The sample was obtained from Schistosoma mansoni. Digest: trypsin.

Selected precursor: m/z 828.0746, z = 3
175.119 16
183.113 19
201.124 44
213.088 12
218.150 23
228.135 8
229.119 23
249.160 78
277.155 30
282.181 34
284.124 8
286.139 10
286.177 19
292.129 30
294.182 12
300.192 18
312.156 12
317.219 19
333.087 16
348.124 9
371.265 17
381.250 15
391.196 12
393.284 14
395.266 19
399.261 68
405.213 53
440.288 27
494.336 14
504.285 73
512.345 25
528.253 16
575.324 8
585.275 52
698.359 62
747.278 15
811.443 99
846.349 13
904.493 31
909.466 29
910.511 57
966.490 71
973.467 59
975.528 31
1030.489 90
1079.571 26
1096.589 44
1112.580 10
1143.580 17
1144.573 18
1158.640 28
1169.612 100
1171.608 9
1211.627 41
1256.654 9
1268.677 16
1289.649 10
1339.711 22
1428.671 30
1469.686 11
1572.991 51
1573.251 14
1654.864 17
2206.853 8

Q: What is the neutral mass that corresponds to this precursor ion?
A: 2481.202 Da [(m/z − 1.00728) × 3].

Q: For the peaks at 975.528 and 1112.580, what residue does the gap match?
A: Taking the difference yields 137.052, in agreement with histidine (H), residue mass 137.059.

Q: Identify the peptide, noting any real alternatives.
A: LYQVEYAM[+15.9949]EAVGHAGTC[+57.0215]LGVVAK
Conf.: confident, 99%
Runners-up: none

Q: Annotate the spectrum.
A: y2 at 218.150, y3 at 317.219, y9 at 904.493, y10 at 975.528, y11 at 1112.580, y12 at 1169.612, y13 at 1268.677, y14 at 1339.711, b2 at 277.155, b3 at 405.213, b4 at 504.285, y2-17 at 201.124, y3-17 at 300.192, y4-17 at 399.261, a2 at 249.160, int AVG at 228.135, int AM[+15.9949]E at 348.124
Apparently also in the isolation window: DIGC[+57.0215]DWVILGHSER (2+, m/z 828.89): y1 at 175.119, b2 at 229.119, b3 at 286.139, y3 at 391.196, y4 at 528.253, y5 at 585.275, y6 at 698.359, b6 at 747.278, y7 at 811.443, b7 at 846.349, y8 at 910.511, y9 at 1096.589, y12 at 1428.671